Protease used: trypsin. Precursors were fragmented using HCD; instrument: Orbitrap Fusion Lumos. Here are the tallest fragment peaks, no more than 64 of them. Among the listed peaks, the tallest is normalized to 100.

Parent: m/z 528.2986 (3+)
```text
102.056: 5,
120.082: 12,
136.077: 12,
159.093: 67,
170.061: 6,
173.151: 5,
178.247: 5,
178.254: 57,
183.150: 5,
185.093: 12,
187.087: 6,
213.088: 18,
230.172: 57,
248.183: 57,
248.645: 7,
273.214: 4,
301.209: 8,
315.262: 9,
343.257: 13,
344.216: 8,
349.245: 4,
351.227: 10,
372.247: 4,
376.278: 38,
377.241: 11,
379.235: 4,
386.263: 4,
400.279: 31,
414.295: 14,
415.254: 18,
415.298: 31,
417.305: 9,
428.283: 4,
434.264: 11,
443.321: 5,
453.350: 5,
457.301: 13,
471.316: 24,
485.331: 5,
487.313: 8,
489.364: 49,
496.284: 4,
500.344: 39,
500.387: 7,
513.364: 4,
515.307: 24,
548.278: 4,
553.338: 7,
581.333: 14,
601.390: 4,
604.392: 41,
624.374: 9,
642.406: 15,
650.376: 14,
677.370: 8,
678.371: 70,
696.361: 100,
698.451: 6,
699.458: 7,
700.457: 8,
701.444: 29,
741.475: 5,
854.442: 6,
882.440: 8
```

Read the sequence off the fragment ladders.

The precursor m/z of 528.2986 at charge 3+ translates to a neutral mass of 1581.874 Da.

Stepping through the y ions from the C-terminus, beginning from water plus a proton (19.018):
y1 376.278: +357.260 = K(+229.16)
y2 489.364: +113.086 = L/I
y3 604.392: +115.028 = D
y4 701.444: +97.052 = P
MH+ exceeds the last y ion by 881.44, corresponding to a gap that this step does not resolve

b ladder as read from the N-terminus, with a proton (1.007) as the base:
b1 377.241: +376.234 = F with the terminal +229.16
b2 434.264: +57.023 = G
b3 581.333: +147.069 = F
b4 696.361: +115.028 = D
b5 882.440: +186.079 = W

(tmt)-FGFDWPDLK(tmt), calculated mass 1581.860 Da, is the peptide that was matched. The ladders do not distinguish L from I.

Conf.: confident, 99%
Peak identities:
ion	m/z
imm. F	120.082
imm. W	159.093
cleaved tag	230.172
a1	349.245
y4(2+)	351.227
y1	376.278
b1	377.241
b2	434.264
y2	489.364
a3	553.338
b3	581.333
y3	604.392
b4	696.361
y4	701.444
a5	854.442
b5	882.440